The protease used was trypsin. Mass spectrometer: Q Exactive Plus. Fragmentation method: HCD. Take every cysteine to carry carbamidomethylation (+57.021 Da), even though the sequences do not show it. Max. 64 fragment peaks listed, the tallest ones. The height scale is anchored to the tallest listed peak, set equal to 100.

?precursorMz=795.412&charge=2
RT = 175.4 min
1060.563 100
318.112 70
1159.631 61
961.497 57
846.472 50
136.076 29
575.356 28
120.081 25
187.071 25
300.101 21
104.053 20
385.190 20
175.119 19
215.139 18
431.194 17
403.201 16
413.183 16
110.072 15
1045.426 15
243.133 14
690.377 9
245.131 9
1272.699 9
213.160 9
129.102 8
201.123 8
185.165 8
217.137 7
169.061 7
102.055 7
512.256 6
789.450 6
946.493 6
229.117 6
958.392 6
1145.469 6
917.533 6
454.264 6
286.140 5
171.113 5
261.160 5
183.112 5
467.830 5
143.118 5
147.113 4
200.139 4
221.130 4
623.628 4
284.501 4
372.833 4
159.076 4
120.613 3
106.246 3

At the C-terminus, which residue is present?
Residue: arginine (R).

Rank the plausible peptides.
EGMLVVN(+0.98)GVDLLSSR
Chance of being right: 0.99
Other contenders: none found

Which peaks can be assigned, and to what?
y10 1060.56, b3 318.11, y11 1159.63, y9 961.50, y8 846.47, y5 575.36, b2 187.07, b3-H2O 300.10, imm M 104.05, y1 175.12, b4 431.19, a4 403.20, b4-H2O 413.18, y6 690.38, internal ML 245.13, y12 1272.70, internal LV 213.16, internal LS 201.12, internal LV-CO 185.17, internal ML-CO 217.14, b2-H2O 169.06, a1 102.06, b5-H2O 512.26, y7 789.45, internal DL 229.12, internal LS-H2O 183.11, a2 159.08

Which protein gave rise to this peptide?
Protein-glutamine gamma-glutamyltransferase K (TGM1, P22735), residues 107 to 121.